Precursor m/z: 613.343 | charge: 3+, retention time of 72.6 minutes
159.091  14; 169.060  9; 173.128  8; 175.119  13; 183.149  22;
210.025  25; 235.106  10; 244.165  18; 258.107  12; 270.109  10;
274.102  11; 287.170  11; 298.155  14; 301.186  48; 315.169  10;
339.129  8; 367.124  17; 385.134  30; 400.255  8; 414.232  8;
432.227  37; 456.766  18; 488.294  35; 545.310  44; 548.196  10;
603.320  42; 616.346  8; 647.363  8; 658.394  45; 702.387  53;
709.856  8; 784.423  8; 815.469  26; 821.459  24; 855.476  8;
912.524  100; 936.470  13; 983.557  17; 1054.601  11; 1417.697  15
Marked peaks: 175.119 y1 +R, 855.476 y7, 702.387 b6, 815.469 b7 +L, 912.524 b8 +P, 456.766 b8++, 983.557 b9 +A, 647.363 b11++ +FY
ID: ELRTTTLPAFYLSAVR, probability 90%
Molecular formula: C84H136N22O24; Calculated mass: 1837.0098 Da; Share of listed intensity explained: 29%; Protein: Ig-like domain-containing protein (LOC106612809, A0A1S3SZM6); Residues: 324-339; Precursor neutral mass: 1837.007 Da; Stretches of unproven order: E1-T6, F10-Y11, L12-V15

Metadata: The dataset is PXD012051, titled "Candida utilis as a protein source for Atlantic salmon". The sample was obtained from Salmo salar. Experimental condition: material: blood plasma. Proteins were proteolysed with trypsin. Note that the instrument was Q Exactive.